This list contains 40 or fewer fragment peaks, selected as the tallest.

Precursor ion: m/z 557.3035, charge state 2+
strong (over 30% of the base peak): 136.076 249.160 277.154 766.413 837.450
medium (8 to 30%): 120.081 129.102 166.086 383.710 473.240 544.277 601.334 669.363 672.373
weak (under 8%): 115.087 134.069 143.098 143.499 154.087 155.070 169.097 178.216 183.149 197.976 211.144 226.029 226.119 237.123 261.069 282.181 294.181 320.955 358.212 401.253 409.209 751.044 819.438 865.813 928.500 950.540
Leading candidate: YIAPLFDKF
Reliability: very high
Mods: none; Share of listed intensity explained: 81%; Backbone bonds with an ion: 7 of 8; From protein: CAAX prenyl protease 1 homolog (ZMPSTE24, O75844); Residues: 218-226; Stretches of unproven order: L5-F6
What each peak is: 120.081 -> imm F, 136.076 -> imm Y, 166.086 -> y1+, 169.097 -> internal-AP, 183.149 -> internal-PL-CO, 211.144 -> internal-PL, 249.160 -> a2+, 277.154 -> b2+, 282.181 -> internal-IAP, 294.181 -> y2+, 358.212 -> internal-PLF, 383.710 -> y6++, 409.209 -> y3+, 473.240 -> internal-PLFD, 601.334 -> internal-PLFDK, 669.363 -> y5+, 766.413 -> y6+, 819.438 -> y7-H2O+, 837.450 -> y7+, 950.540 -> y8+

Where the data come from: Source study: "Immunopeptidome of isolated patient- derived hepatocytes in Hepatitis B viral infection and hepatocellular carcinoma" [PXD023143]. The sample analysed here came from Homo sapiens. Sample details: extract: HLA-I bound peptides (immunoprecipitation). No digest: the peptides were measured without adding a protease. The instrument in this experiment was Orbitrap Fusion Lumos; ions were fragmented by HCD.